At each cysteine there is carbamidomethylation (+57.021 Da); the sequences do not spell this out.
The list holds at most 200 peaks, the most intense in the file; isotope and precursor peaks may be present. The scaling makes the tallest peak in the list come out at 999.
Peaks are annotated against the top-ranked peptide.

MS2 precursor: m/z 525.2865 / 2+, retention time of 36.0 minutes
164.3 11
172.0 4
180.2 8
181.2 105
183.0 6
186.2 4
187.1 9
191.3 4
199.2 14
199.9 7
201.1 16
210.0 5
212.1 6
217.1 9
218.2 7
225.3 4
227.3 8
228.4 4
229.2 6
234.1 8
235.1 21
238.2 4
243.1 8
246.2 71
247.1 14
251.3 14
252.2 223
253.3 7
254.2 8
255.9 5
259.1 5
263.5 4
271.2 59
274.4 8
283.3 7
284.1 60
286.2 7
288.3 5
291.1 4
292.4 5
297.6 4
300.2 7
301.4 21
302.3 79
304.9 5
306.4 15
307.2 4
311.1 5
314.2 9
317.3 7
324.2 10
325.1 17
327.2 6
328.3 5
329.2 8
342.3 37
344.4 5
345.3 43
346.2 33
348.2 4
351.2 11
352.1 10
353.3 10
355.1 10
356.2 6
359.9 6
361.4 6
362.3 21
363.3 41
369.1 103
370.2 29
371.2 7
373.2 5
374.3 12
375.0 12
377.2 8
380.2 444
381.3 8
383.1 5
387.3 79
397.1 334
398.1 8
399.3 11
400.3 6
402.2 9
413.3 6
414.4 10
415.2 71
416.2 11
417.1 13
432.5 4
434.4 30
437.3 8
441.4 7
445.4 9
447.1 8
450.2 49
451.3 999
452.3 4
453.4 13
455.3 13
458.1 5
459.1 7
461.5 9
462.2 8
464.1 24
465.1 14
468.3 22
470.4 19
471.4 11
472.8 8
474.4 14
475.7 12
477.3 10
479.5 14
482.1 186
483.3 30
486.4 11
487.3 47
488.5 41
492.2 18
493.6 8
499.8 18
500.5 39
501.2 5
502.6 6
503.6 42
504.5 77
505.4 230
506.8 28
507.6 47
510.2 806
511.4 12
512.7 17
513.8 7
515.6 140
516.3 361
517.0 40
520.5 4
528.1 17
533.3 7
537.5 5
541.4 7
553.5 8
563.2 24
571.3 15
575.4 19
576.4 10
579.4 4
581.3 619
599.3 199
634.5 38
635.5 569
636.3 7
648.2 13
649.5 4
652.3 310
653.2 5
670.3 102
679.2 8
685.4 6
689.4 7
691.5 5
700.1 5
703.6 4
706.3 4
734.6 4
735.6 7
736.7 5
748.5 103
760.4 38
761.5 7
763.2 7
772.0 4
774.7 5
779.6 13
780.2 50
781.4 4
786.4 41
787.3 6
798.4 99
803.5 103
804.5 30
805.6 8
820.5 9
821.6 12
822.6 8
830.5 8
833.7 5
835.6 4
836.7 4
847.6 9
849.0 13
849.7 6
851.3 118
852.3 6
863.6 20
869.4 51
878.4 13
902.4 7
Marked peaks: 181.2 y1 | 252.2 y2 | 380.2 y3 | 451.3 y4 | 635.5 y6 | 748.5 y7 | 415.2 b4 | 599.3 b6 | 670.3 b7 | 798.4 b8 | 869.4 b9 | 235.1 y2-NH3 | 362.3 y3-H2O | 363.3 y3-NH3 | 284.1 b3-H2O | 397.1 b4-H2O | 510.2 b5-H2O | 581.3 b6-H2O | 652.3 b7-H2O | 851.3 b9-H2O | 387.3 a4 | 516.3 parent-H2O++ | 381.3 y3 iso1 | 398.1 b4-H2O iso1 | 416.2 b4 iso1 | 452.3 y4 iso1 | 511.4 b5-H2O iso1 | 636.3 y6 iso1 | 653.2 b7-H2O iso1 | 852.3 b9-H2O iso1
Matches:
#1 EGDLLAAQAR(+6.02) (confident)
Elemental formula: C37[13C]6H74N14O16
Calculated mass: 1048.5609 Da
Precursor error: -2.3 ppm
Species: Mus musculus
Neutral mass: 1048.558 Da
Order not shown by the fragments: E1-D3, L5-A6

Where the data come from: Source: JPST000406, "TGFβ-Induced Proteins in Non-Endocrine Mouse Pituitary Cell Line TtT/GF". The specimen is from Mus musculus. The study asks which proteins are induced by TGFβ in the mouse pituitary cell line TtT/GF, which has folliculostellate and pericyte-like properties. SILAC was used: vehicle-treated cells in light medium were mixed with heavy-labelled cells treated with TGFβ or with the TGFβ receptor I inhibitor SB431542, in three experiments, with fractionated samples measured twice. Sample conditions: strain: TtT/GF; material: cultured cells; silac mix: vehicle (light) and TGFβ (heavy); fraction: fraction 2. Cleaved with trypsin. Spectrometer: LTQ Orbitrap. Fragment tolerance: 0.5 m/z.